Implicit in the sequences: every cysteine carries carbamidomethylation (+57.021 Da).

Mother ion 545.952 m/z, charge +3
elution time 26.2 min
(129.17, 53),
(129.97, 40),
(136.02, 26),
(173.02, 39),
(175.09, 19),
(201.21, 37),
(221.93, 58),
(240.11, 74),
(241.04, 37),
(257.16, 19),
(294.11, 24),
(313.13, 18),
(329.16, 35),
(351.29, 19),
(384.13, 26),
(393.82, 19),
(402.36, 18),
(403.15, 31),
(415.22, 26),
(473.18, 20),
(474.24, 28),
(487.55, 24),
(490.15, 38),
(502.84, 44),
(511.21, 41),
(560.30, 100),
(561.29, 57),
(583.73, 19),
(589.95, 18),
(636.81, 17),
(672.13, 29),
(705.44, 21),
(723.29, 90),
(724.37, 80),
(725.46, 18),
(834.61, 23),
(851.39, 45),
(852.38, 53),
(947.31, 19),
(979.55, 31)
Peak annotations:
175.09: y1 +R
402.36: y4 +AVG
473.18: y5 +A
560.30: y6 +S
723.29: y7 +Y
851.39: y8 +Q
979.55: y9 +K
490.15: y9^2+
589.95: y11^2+ +AQ
329.16: b3 +EKA
313.13: y3-H2O
240.11: b2-H2O
511.21: b5-H2O
384.13: y4-H2O or b7-H2O^2+
136.02: imm Y
Likeliest peptide: EKAEAQKQYSAAVGR
Match confidence: confident
Mods: none
Formula: C69H114N22O24
Theoretical neutral mass: 1634.8376 Da
Explained intensity: 42%
Source protein: Inter alpha-trypsin inhibitor, heavy chain 4 (Itih4, A6X935)
Residues: 97-111
Neutral mass: 1634.834 Da
Order not shown by the fragments: E1-A3, A5-Q6, A12-G14

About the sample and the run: Sample: Mus musculus. Enzyme used for proteolysis: trypsin. Fragments were measured at unit resolution, so match them within 0.5 m/z.